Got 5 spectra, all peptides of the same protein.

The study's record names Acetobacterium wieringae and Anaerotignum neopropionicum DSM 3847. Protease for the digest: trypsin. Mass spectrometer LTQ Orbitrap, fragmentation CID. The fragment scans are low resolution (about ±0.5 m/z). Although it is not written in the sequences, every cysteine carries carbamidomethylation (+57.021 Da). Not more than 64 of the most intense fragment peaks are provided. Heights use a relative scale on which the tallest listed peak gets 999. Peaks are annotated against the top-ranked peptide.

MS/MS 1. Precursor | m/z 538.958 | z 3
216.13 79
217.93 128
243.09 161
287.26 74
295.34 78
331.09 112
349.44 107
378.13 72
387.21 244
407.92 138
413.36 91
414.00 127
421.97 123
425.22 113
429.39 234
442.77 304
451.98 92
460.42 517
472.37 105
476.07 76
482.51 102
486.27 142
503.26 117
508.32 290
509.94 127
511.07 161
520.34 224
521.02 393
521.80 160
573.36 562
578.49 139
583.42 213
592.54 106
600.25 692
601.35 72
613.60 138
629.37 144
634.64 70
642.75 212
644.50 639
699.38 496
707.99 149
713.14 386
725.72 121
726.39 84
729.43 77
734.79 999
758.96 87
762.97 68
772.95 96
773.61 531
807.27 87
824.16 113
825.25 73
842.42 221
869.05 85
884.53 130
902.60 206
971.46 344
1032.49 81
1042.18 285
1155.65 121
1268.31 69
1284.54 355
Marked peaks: 217.93 = y2 +AK, 331.09 = y3 +L, 460.42 = y4 +E, 573.36 = y5 +L, 644.50 = y6 +A, 773.61 = y7 +E, 387.21 = y7 2+, 902.60 = y8 +E, 451.98 = y8 2+, 508.32 = y9 2+ +L, 707.99 = y13 2+, 600.25 = b6, 713.14 = b7 +L, 842.42 = b8 +E, 421.97 = b8 2+, 971.46 = b9 +E, 486.27 = b9 2+, 1155.65 = b11 +AL, 578.49 = b11 2+, 1284.54 = b12 +E, 642.75 = b12 2+, 699.38 = b13 2+ +L, 734.79 = b14 2+ +A, 378.13 = y7-H2O 2+, 442.77 = y8-H2O 2+, 592.54 = y11-H2O 2+
First choice: VTNVGELEEALELAK, probability 0.99

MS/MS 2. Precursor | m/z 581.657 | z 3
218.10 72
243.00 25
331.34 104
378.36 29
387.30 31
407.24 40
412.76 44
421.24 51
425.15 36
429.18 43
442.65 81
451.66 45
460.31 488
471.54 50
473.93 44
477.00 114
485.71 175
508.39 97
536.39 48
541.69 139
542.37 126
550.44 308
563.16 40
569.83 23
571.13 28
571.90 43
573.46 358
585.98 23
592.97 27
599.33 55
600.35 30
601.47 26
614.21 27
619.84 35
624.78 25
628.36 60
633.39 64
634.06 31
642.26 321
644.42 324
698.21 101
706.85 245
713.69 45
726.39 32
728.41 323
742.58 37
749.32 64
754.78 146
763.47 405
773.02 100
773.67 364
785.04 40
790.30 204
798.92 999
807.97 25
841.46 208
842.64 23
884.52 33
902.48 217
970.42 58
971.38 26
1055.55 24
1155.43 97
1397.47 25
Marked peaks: 218.10 = y2 +AK, 331.34 = y3 +L, 460.31 = y4 +E, 573.46 = y5 +L, 644.42 = y6 +A, 773.67 = y7 +E, 387.30 = y7 2+, 902.48 = y8 +E, 508.39 = y9 2+ +L, 807.97 = y15 2+, 542.37 = b5, 599.33 = b6 +G, 728.41 = b7 +E, 841.46 = b8 +L, 421.24 = b8 2+, 970.42 = b9 +E, 485.71 = b9 2+, 550.44 = b10 2+ +E, 585.98 = b11 2+ +A, 642.26 = b12 2+ +L, 706.85 = b13 2+ +E, 763.47 = b14 2+ +L, 798.92 = b15 2+ +A, 884.52 = y8-H2O, 477.00 = b9-H2O 2+, 633.39 = b12-H2O 2+, 541.69 = b10-H2O 2+ or b10-NH3 2+, 698.21 = b13-H2O 2+ or b13-NH3 2+, 754.78 = b14-H2O 2+ or b14-NH3 2+, 790.30 = b15-H2O 2+ or b15-NH3 2+, 842.64 = b8 isotope, 971.38 = b9 isotope
First choice: KVTNVGELEEALELAK, probability 0.99

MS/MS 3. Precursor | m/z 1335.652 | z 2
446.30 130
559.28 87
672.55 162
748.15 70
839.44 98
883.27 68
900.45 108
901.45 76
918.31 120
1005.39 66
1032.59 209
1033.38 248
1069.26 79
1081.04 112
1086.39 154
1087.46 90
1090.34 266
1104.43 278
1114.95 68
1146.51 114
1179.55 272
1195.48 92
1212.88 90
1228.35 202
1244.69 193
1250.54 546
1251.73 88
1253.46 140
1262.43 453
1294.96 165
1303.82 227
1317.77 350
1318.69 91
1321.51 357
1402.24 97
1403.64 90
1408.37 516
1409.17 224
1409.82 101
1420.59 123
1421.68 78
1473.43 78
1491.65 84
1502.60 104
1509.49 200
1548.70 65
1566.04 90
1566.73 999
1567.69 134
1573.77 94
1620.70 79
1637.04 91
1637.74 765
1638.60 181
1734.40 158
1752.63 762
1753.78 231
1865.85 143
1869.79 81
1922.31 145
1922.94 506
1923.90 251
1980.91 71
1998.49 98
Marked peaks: 446.30 = y4, 559.28 = y5 +I, 672.55 = y6 +I, 1032.59 = y9 +CAE, 1179.55 = y10 +M(+15.99), 1250.54 = y11 +A, 1321.51 = y12 +A, 1408.37 = y13 +S, 1509.49 = y14 +T, 1566.73 = y15 +G, 1637.74 = y16 +A, 1752.63 = y17 +D, 1865.85 = y18 +L, 1922.94 = y19 +G, 1146.51 = y22 2+ +LQQ, 1228.35 = y23 2+ +Y, 748.15 = b6, 918.31 = b8 +GL, 1033.38 = b9 +D, 1104.43 = b10 +A, 1262.43 = b12 +GT, 1420.59 = b14 +SA, 1491.65 = b15 +A, 1869.79 = b18 +M(+15.99)CA, 1548.70 = y15-H2O, 1081.04 = y21-H2O 2+, 900.45 = b8-H2O, 1086.39 = b10-H2O, 1403.64 = b14-NH3, 1473.43 = b15-H2O, 1980.91 = b19-H2O, 1005.39 = a9, 1251.73 = y11 isotope, 1421.68 = b14 isotope, 1567.69 = y15 isotope, 1753.78 = y17 isotope, 1923.90 = y19 isotope
First choice: TNYLQQGLDAGTSAAM(+15.99)CAEIIEAVK, probability 0.90

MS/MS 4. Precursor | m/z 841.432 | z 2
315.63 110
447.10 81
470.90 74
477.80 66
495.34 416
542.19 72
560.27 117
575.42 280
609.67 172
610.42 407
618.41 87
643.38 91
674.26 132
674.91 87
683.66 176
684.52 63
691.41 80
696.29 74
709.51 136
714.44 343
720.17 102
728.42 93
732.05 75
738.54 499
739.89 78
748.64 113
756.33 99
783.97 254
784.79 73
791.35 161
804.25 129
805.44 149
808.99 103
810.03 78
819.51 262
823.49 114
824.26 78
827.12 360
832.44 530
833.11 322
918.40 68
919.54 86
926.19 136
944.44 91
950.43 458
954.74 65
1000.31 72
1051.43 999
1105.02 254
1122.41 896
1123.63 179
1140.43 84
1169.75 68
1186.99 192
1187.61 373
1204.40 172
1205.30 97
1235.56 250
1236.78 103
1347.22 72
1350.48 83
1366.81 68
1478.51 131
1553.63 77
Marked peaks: 495.34 = y4, 610.42 = y5 +D, 738.54 = y6 +K, 950.43 = y8 +IV, 1051.43 = y9 +T, 1122.41 = y10 +A, 1235.56 = y11 +L, 618.41 = y11 2+, 1366.81 = y12 +M, 748.64 = y13 2+ +E, 783.97 = y14 2+ +A, 447.10 = b4, 560.27 = b5 +L, 732.05 = b7 +AT, 944.44 = b9 +IV, 1187.61 = b11 +KD, 1350.48 = b12 +Y, 1478.51 = b13 +Q, 674.91 = y12-H2O 2+, 542.19 = b5-H2O, 1169.75 = b11-H2O, 832.44 = precursor-H2O 2+
First choice: DAEMLATIVKDYQGK, probability 0.99

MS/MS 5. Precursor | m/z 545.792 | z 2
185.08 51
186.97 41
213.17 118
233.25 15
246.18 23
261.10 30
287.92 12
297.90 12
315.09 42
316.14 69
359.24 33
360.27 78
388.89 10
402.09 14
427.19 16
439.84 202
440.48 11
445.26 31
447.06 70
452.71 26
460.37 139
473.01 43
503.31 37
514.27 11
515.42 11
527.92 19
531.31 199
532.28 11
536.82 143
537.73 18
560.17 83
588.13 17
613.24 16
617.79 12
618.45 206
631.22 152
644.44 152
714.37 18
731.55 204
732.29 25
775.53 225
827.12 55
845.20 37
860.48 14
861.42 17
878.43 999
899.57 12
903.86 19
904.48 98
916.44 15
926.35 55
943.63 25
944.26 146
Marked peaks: 246.18 = y2 +VK, 359.24 = y3 +I, 460.37 = y4 +T, 531.31 = y5 +A, 644.44 = y6 +L, 775.53 = y7 +M, 904.48 = y8 +E, 452.71 = y8 2+, 186.97 = b2 +DA, 316.14 = b3 +E, 447.06 = b4 +M, 560.17 = b5 +L, 631.22 = b6 +A, 732.29 = b7 +T, 845.20 = b8 +I, 944.26 = b9 +V, 926.35 = b9-H2O, 536.82 = precursor-H2O 2+, 532.28 = y5 isotope
First choice: DAEMLATIVK, probability 0.99

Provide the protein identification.
CO-methylating acetyl-CoA synthase (cdhC, A0A5D0WUM4, Acetobacterium wieringae).

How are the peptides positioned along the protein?
KVTNVGELEEALELAK (56-71), VTNVGELEEALELAK (57-71), TNYLQQGLDAGTSAAMCAEIIEAVK (77-101), DAEMLATIVK (157-166), DAEMLATIVKDYQGK (157-171).

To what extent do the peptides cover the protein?
The coverage comes to 56 of 724 residues, or 8%.